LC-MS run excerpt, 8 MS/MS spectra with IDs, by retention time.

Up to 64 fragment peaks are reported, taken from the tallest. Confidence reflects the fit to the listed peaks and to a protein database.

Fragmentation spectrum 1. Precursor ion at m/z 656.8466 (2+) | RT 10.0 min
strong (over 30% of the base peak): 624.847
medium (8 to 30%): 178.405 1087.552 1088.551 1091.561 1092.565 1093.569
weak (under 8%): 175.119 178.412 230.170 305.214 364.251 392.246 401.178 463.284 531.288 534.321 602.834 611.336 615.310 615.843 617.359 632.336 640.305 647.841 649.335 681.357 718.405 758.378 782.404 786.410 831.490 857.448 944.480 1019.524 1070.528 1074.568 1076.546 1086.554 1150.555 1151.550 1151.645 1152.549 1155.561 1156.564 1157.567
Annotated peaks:
y1 175.119
cleaved tag 305.214
a1 364.251
b1 392.246
y3-NH3 401.178
b2 463.284
y4 531.288
b3 534.321
y5-NH3 615.310
b4-CH4SO 617.359
precursor-CH4SO²⁺ 624.847
y5 632.336
precursor-H2O²⁺ 647.841
b4 681.357
b5-CH4SO 718.405
b5 782.404
y7-CH4SO 786.410
b6-CH4SO 831.490
y8-CH4SO 857.448
b8-CH4SO 1074.568
First choice: [+304.2071]-SAAM[+15.9949]TLNER
Est. probability: 90%
PTMs: a TMTpro tag on the N-terminus and oxidation on M4; Calculated mass: 1311.6777 Da; Precursor mass error: +0.7 ppm; Intensity explained: 51%; From protein: Bcl-2-associated transcription factor 1 (BCLAF1, Q9NYF8); Protein's organism: Homo sapiens

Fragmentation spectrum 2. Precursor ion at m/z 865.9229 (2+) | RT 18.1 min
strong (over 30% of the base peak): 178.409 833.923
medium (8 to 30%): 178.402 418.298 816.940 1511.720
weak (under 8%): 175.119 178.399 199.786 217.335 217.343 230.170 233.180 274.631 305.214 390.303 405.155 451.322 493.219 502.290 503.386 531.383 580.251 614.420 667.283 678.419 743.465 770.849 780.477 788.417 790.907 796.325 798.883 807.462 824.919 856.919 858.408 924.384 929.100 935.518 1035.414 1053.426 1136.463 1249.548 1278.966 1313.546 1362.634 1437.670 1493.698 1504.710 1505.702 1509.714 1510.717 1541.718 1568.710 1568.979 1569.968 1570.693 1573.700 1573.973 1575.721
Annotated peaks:
y1 175.119
cleaved tag 305.214
a1 390.303
y3-NH3 405.155
b1 418.298
y4 493.219
a2 503.386
b2 531.383
y5 580.251
b3-CH4SO 614.420
y6 667.283
b3 678.419
b4-CH4SO 743.465
y7 796.325
b4 807.462
precursor-CH4SO²⁺ 833.923
precursor-H2O²⁺ 856.919
y8 924.384
b5 935.518
y9-H2O 1035.414
y9 1053.426
y10-CH4SO 1136.463
y11-CH4SO 1249.548
y11 1313.546
First choice: [+304.2071]-LLM[+15.9949]EQESSAC[+57.0215]SR
Est. probability: 90%
PTMs: a TMTpro tag on the N-terminus, oxidation on M3 and carbamidomethylation on C10; Calculated mass: 1729.8300 Da; Precursor mass error: +0.7 ppm; Intensity explained: 42%; From protein: Peroxisomal membrane protein 11B (PEX11B, O96011); Protein's organism: Homo sapiens

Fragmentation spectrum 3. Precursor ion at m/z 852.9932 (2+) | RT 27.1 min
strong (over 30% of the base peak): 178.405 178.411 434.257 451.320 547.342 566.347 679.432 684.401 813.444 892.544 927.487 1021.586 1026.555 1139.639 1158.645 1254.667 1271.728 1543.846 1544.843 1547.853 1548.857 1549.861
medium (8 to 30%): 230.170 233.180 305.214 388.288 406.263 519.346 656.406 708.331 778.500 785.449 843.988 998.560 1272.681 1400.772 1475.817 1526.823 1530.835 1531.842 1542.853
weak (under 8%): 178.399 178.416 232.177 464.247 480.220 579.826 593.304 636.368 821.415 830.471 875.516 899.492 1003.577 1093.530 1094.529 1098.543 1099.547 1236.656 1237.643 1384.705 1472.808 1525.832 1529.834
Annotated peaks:
cleaved tag 305.214
a1 406.263
b1 434.257
y1 451.320
b5²⁺ 464.247
internal HENV 480.220
a2 519.346
b2 547.342
y2 566.347
y7²⁺ 579.826
y8²⁺ 636.368
a3 656.406
y3 679.432
b3 684.401
y4 778.500
a4 785.449
b4 813.444
precursor-H2O²⁺ 843.988
y5-NH3 875.516
y5 892.544
a5 899.492
b5 927.487
a6 998.560
y6-H2O 1003.577
y6 1021.586
b6 1026.555
b7 1139.639
y7 1158.645
b8-H2O 1236.656
b8-NH3 1237.643
b8 1254.667
y8 1271.728
First choice: [+304.2071]-ELHENVLDK[+304.2071]
Est. probability: 99%
PTMs: a TMTpro tag on the N-terminus and a TMTpro tag on K9; Calculated mass: 1703.9703 Da; Precursor mass error: +0.9 ppm; Intensity explained: 61%; From protein: 17S U2 SnRNP complex component HTATSF1 (HTATSF1, O43719); Protein's organism: Homo sapiens

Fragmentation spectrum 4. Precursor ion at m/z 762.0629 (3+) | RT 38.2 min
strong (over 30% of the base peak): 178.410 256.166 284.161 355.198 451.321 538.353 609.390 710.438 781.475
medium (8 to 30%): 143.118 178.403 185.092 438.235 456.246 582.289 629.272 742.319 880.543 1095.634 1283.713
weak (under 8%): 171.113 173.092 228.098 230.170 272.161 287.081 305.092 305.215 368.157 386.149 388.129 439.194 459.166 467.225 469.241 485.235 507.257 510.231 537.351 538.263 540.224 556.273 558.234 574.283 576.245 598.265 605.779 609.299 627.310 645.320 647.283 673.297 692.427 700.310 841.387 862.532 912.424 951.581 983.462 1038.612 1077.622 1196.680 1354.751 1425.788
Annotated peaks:
internal AV-CO 143.118
internal AV 171.113
internal AT 173.092
b2 185.092
a3 256.166
internal VAT 272.161
b3 284.161
internal C[+57.0215]GS-H2O 287.081
internal C[+57.0215]GS 305.092
cleaved tag 305.215
b4 355.198
b5-H2O 438.235
y1 451.321
b5 456.246
y2 538.353
b6-H2O 598.265
y3 609.390
b7 673.297
y4-H2O 692.427
y4 710.438
b8-H2O 742.319
y5 781.475
b9-H2O 841.387
y6-H2O 862.532
y6 880.543
b10-H2O 912.424
y7 951.581
b11-H2O 983.462
y8 1038.612
y9-H2O 1077.622
y9 1095.634
y10 1196.680
y11 1283.713
y12 1354.751
y13 1425.788
First choice: [+42.0106]-AAVATC[+57.0215]GSVAASTGSAVATASK[+304.2071]
Est. probability: 99%
PTMs: acetylation on the N-terminus, carbamidomethylation on C6 and a TMTpro tag on K22; Calculated mass: 2283.1701 Da; Precursor mass error: -1.4 ppm; Intensity explained: 78%; From protein: Elongator complex protein 4 (ELP4, Q96EB1); Protein's organism: Homo sapiens

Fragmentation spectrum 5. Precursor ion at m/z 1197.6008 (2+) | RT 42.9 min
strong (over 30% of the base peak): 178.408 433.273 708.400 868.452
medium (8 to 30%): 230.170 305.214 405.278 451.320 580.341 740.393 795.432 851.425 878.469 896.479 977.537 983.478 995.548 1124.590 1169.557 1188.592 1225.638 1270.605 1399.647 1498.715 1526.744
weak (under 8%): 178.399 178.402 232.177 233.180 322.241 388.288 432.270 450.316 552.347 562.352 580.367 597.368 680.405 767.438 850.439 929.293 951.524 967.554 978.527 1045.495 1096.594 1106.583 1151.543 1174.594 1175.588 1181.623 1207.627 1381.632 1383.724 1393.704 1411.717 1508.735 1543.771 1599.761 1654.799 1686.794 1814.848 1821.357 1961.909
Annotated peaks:
cleaved tag 305.214
a1 405.278
b1 433.273
y1 451.320
a2 552.347
y2-H2O 562.352
b2 580.341
y2 580.367
a3 680.405
b3 708.400
y3 740.393
a4 767.438
b4 795.432
y4-H2O 850.439
y4-NH3 851.425
y4 868.452
b5-H2O 878.469
b5 896.479
a6 967.554
b6-H2O 977.537
b6-NH3 978.527
y5 983.478
b6 995.548
a7 1096.594
b7-H2O 1106.583
b7 1124.590
y6-H2O 1151.543
y6 1169.557
precursor-H2O²⁺ 1188.592
b8-H2O 1207.627
b8 1225.638
y7 1270.605
y8-H2O 1381.632
a9 1383.724
b9-H2O 1393.704
y8 1399.647
b9 1411.717
y9 1498.715
b10-H2O 1508.735
b10 1526.744
y10 1599.761
b11 1654.799
y11 1686.794
b12 1814.848
y13 1961.909
First choice: [+304.2071]-QFQSTVETWDQC[+57.0215]EK[+304.2071]
Est. probability: 99%
PTMs: a TMTpro tag on the N-terminus, carbamidomethylation on C12 and a TMTpro tag on K14; Calculated mass: 2393.1819 Da; Precursor mass error: +2.2 ppm; Intensity explained: 77%; From protein: Nesprin-2 (SYNE2, Q8WXH0); Protein's organism: Homo sapiens

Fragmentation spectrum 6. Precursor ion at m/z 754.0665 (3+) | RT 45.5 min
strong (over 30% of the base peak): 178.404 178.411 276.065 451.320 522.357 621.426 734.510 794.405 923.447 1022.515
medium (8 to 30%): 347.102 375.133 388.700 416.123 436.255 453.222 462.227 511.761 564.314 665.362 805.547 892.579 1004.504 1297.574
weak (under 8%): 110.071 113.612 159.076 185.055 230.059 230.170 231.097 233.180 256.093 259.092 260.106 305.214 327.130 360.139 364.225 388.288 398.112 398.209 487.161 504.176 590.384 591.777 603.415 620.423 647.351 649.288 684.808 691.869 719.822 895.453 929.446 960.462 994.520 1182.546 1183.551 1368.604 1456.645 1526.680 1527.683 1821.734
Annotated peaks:
internal AS 159.076
internal TE 231.097
internal EE 259.092
internal VC[+57.0215] 260.106
internal C[+57.0215]D 276.065
cleaved tag 305.214
internal C[+57.0215]DA 347.102
internal TEE 360.139
internal VC[+57.0215]D 375.133
b1 436.255
y1 451.320
internal EVC[+57.0215]D 504.176
y2 522.357
b2 564.314
y3-H2O 603.415
y3 621.426
b3-H2O 647.351
b3 665.362
y4 734.510
b4 794.405
y5 805.547
y6 892.579
a5 895.453
b5 923.447
a6 994.520
b6-H2O 1004.504
b6 1022.515
b7 1182.546
b7 M+1 1183.551
b8 1297.574
b9 1368.604
b11 1526.680
b11 M+1 1527.683
First choice: [+304.2071]-MQTEEVC[+57.0215]DASAIVAK[+304.2071]
Est. probability: 99%
PTMs: a TMTpro tag on the N-terminus, carbamidomethylation on C7 and a TMTpro tag on K15; Calculated mass: 2259.1736 Da; Precursor mass error: +1.8 ppm; Intensity explained: 70%; From protein: DENN domain-containing protein 4C (DENND4C, Q5VZ89); Protein's organism: Homo sapiens

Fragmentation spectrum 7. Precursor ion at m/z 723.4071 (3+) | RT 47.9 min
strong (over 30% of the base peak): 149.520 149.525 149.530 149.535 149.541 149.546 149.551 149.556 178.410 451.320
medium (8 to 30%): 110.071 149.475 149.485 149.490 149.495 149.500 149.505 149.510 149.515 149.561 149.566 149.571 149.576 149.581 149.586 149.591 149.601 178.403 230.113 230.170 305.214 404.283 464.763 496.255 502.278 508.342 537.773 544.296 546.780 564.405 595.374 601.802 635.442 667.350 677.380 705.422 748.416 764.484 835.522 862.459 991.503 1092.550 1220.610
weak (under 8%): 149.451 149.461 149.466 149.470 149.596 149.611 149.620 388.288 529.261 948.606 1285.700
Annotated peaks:
cleaved tag 305.214
b1 404.283
y1 451.320
y2 564.405
y3 635.442
b4 677.380
b5 748.416
y4 764.484
y5 835.522
b6 862.459
y6 948.606
b7 991.503
b8 1092.550
b9 1220.610
First choice: [+304.2071]-VSGEANETQIAEALK[+304.2071]
Est. probability: 99%
PTMs: a TMTpro tag on the N-terminus and a TMTpro tag on K15; Calculated mass: 2167.1982 Da; Precursor mass error: +0.6 ppm; Intensity explained: 24%; From protein: Protein zyg-11 homolog B (ZYG11B, Q9C0D3); Protein's organism: Homo sapiens

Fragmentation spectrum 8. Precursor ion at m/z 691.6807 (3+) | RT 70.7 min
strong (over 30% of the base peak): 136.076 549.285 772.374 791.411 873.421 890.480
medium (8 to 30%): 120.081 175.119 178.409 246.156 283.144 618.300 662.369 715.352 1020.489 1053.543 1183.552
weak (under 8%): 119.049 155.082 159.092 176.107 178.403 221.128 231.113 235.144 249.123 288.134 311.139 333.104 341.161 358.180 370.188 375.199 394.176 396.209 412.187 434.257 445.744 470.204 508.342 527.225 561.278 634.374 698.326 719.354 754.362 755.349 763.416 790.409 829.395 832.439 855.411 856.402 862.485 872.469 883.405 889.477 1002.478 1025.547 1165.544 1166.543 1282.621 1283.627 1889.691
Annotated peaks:
immonium F 120.081
immonium Y 136.076
internal GP 155.082
immonium W 159.092
y1 175.119
internal FT-CO 221.128
internal FT-H2O 231.113
y2 246.156
internal FT 249.123
internal YF-CO 283.144
internal YF 311.139
internal PGW 341.161
y6²⁺ 358.180
y3 375.199
internal YFT-H2O 394.176
internal YFT 412.187
b1 434.257
internal PGWE 470.204
b2 549.285
y4 561.278
y5 618.300
a3 634.374
b3 662.369
y6-NH3 698.326
y6 715.352
y7-H2O 754.362
y7-NH3 755.349
a4 763.416
y7 772.374
b4 791.411
y8-H2O 855.411
y8-NH3 856.402
a5 862.485
b5-H2O 872.469
y8 873.421
b5 890.480
y9-H2O 1002.478
y9 1020.489
a6 1025.547
b6 1053.543
y10-H2O 1165.544
y10-H2O M+1 1166.543
y10 1183.552
y11 1282.621
y11 M+1 1283.627
First choice: [+304.2071]-EDIEVYFTGPGWEAR
Est. probability: 99%
PTMs: a TMTpro tag on the N-terminus; Calculated mass: 2072.0176 Da; Precursor mass error: +1.3 ppm; Intensity explained: 90%; From protein: Transcription factor p65 (RELA, Q04206); Protein's organism: Homo sapiens

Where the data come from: The material is from Homo sapiens. The proteins underwent trypsin digestion. Setup: Orbitrap Fusion Lumos, HCD.